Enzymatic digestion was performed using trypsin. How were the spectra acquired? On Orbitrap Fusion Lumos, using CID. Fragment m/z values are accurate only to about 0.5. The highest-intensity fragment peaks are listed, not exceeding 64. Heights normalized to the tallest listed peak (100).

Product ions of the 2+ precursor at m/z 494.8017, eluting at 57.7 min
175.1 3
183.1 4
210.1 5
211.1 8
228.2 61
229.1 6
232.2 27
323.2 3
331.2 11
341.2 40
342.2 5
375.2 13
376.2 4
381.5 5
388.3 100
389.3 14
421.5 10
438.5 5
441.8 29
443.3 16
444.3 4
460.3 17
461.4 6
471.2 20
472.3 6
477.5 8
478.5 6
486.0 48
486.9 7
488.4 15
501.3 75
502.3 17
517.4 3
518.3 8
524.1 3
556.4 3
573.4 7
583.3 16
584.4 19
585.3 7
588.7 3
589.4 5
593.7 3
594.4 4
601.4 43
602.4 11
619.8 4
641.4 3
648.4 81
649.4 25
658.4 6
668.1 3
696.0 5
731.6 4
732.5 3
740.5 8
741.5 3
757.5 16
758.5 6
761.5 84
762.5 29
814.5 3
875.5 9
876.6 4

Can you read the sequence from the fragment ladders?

The 2+ precursor ion, m/z 494.8017, has neutral mass 987.589 Da.

With water plus a proton (19.018) as the starting point, the y ladder from the C-terminus reads:
y1 175.1: +156.1 = R
y2 232.2: +57.1 = G
y3 331.2: +99.0 = V
y4 388.3: +57.1 = G
y5 501.3: +113.0 = L/I
y6 648.4: +147.1 = F
y7 761.5: +113.1 = L/I
y8 875.5: +114.0 = N
Subtract the last y ion from the whole peptide (MH+): 113.1 = L/I

Beginning at a proton (1.007), read the b ions from the N-terminus:
b2 228.2: +227.2 = possibly A + R, or K/Q + V, or L/I + N
b3 341.2: +113.0 = L/I
b4 488.4: +147.2 = F
b5 601.4: +113.0 = L/I
b6 658.4: +57.0 = G
b7 757.5: +99.1 = V
b8 814.5: +57.0 = G
From the last b ion to the whole peptide (MH+, less water): 156.1 = R

The matched peptide reads INLFLGVGR and has a calculated mass of 987.587 Da. Telling L from I takes more than these masses.

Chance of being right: 99%
Ions assigned: y1 175.1 | b2-H2O 210.1 | b2-NH3 211.1 | b2 228.2 | y2 232.2 | b3-H2O 323.2 | y3 331.2 | b3 341.2 | y4 388.3 | y4 iso1 389.3 | a4 460.3 | b4-NH3 471.2 | b4-NH3 iso1 472.3 | precursor-H2O^2 486.0 | b4 488.4 | y5 501.3 | y5 iso1 502.3 | a5 573.4 | b5-H2O 583.3 | b5-NH3 584.4 | b5-NH3 iso1 585.3 | b5 601.4 | b5 iso1 602.4 | b6-NH3 641.4 | y6 648.4 | y6 iso1 649.4 | b6 658.4 | b7-NH3 740.5 | b7-NH3 iso1 741.5 | b7 757.5 | b7 iso1 758.5 | y7 761.5 | y7 iso1 762.5 | b8 814.5 | y8 875.5 | y8 iso1 876.6